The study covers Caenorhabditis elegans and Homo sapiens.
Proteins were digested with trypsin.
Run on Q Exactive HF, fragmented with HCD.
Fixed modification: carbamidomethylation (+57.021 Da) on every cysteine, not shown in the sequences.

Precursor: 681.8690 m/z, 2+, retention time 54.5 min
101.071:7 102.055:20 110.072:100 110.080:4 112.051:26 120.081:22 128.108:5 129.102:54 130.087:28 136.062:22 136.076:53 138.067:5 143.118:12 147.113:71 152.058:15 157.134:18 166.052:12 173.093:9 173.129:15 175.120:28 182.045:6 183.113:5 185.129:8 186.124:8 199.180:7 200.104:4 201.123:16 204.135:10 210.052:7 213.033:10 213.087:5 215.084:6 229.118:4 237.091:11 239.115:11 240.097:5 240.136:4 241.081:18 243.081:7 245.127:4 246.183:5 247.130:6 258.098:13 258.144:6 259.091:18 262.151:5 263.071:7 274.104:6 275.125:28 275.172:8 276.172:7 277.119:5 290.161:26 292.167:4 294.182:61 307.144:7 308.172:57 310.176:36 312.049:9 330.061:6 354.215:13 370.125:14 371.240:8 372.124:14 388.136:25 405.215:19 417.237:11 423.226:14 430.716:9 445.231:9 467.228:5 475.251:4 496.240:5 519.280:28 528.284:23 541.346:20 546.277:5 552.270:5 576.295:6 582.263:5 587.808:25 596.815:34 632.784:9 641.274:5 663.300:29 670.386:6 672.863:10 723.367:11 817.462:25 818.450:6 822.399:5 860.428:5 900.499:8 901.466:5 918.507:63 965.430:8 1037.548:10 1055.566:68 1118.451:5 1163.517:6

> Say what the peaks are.
y1 +R (175.120) | y3 +PV (371.240) | y5 +GL (541.346) | y6 +E (670.386) | y7 +F (817.462) | y8 +T (918.507) | y9 +H (1055.566) | y9^2 (528.284) | y10^2 +H (596.815) | b3 +AVH (308.172) | b4 +H (445.231) | b5 +T (546.277) | b7 +FE (822.399) | y3-NH3 (354.215) | y8-H2O (900.499) | y8-NH3 (901.466) | y9-H2O (1037.548) | y9-H2O^2 (519.280) | y10-H2O^2 (587.808) | b3-H2O (290.161) | a2 (143.118) | a4 (417.237) | parent-H2O^2 (672.863) | Imm-E (102.055) | Imm-H (110.072) | Imm-F (120.081)

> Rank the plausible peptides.
AVHHTFEGLPVR (confidence 99%)

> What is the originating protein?
Uncharacterized protein (CELE_T09B4.5, O02155, Caenorhabditis elegans), residues 169 to 180.